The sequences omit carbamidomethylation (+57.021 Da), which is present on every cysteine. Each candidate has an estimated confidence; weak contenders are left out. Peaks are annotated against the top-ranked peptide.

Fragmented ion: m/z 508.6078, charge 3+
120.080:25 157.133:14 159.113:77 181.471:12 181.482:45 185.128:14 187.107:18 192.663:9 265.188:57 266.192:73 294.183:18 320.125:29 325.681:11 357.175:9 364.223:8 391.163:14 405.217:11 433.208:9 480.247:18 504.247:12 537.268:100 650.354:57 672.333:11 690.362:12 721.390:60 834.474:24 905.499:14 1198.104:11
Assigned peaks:
294.183: y2
480.247: y4
537.268: y5
650.354: y6
325.681: y6^2+
721.390: y7
834.474: y8
187.107: b2
405.217: y3-H2O
672.333: b7-H2O
159.113: a2
157.133: int. IA-CO
185.128: int. IA
320.125: int. FGD
357.175: int. GDIA
391.163: int. GGEF
433.208: int. FGDI
120.080: F immonium
Call: SVFGDIALAIGGEFK
P(correct): 99%
Molecular formula: C71H110N16O21
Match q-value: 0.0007
Observed mass: 1522.802 Da
Specificity: one end was not made by the enzyme
Residues whose order the peaks leave open: S1-V2, F3-A7, G12-E13, F14-K15

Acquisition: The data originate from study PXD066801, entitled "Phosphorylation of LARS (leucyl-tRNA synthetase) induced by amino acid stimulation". Organism: Homo sapiens. The sample: strain: HEK293T; material: cells; genotype: overexpression of FLAG-tagged LARS; extract: anti-FLAG affinity purification, in-gel digest of LARS band. The peptides come from proteins digested with trypsin. Source instrument: Orbitrap Eclipse.